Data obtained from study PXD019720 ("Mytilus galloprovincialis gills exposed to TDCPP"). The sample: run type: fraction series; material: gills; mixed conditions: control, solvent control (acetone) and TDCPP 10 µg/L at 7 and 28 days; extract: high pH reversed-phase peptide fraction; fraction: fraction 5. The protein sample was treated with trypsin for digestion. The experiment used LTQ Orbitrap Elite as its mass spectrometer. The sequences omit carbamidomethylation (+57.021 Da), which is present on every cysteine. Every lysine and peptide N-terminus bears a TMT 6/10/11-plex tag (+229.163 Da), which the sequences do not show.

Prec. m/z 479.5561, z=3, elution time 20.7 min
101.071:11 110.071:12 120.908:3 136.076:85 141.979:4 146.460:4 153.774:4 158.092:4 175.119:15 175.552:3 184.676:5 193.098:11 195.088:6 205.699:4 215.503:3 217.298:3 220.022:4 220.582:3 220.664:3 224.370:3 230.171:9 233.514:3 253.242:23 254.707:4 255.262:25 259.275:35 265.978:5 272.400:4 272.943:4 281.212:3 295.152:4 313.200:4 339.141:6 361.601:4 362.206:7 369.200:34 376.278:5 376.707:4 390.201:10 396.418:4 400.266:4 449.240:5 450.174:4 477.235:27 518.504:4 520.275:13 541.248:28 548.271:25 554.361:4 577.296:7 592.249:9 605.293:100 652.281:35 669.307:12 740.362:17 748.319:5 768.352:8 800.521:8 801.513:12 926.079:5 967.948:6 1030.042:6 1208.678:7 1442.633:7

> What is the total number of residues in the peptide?
11 amino acid residues.

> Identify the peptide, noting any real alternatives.
CSAGYQGDGHR
How sure: 99%
Runners-up: -

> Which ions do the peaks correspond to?
605.293 [b4] | 136.076 [immonium Y] | 652.281 [y6-NH3] | 369.200 [y3] | 541.248 [y5] | 477.235 [b2] | 548.271 [b3] | 740.362 [a5] | 175.119 [y1] | 520.275 [a3] | 110.071 [immonium H] | 669.307 [y6] | 101.071 [immonium Q] | 390.201 [b1] | 230.171 [cleaved tag] | 768.352 [b5] | 577.296 [a4] | 362.206 [a1] | 195.088 [internal-GH] | 449.240 [a2] | 295.152 [y2-NH3] | 158.092 [y1-NH3]